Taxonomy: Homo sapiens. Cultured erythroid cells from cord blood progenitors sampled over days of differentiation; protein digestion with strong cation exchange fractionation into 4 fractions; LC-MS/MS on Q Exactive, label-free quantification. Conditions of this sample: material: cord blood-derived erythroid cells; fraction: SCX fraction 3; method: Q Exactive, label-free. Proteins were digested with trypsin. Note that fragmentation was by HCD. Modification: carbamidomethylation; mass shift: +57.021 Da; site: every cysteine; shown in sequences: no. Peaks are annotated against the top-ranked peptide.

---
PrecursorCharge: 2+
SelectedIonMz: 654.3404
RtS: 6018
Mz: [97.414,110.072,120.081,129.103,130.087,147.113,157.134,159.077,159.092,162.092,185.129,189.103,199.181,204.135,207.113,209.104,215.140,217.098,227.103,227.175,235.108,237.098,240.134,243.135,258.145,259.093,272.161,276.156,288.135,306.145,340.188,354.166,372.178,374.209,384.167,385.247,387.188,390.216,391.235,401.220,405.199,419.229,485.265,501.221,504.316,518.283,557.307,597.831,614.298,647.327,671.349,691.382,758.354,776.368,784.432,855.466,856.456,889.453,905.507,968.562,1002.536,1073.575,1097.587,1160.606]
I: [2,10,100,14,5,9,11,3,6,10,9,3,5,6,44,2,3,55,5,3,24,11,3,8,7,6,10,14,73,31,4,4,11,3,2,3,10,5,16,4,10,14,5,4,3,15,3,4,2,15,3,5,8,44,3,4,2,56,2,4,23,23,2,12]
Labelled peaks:
immonium F 120.08
y1-H2O 129.10
y1-NH3 130.09
y1 147.11
int. AL-CO 157.13
int. SA 159.08
int. AL 185.13
int. LI-CO 199.18
a2 207.11
int. IE-CO 215.14
b2-H2O 217.10
int. LI 227.18
b2 235.11
int. IE 243.14
y2-H2O 258.15
int. EE 259.09
int. SAL 272.16
y2 276.16
b3-H2O 288.14
b3 306.15
int. IEE-H2O 354.17
int. IEE 372.18
int. SALI 385.25
y3-H2O 387.19
a4 391.24
b4-H2O 401.22
y3 405.20
b4 419.23
int. LIEE 485.27
int. EELE 501.22
y4 518.28
y5 647.33
y6-H2O 758.35
y6 776.37
y7 889.45
y8 1002.54
y9 1073.58
y10 1160.61
Peptide candidates:
- FSALIEELEEK	99%
Modified residues: none
Error: +0.5 ppm
Backbone bonds with an ion: 10 of 10
Source protein: Tripartite motif-containing protein 10 (TRIM10, Q9UDY6)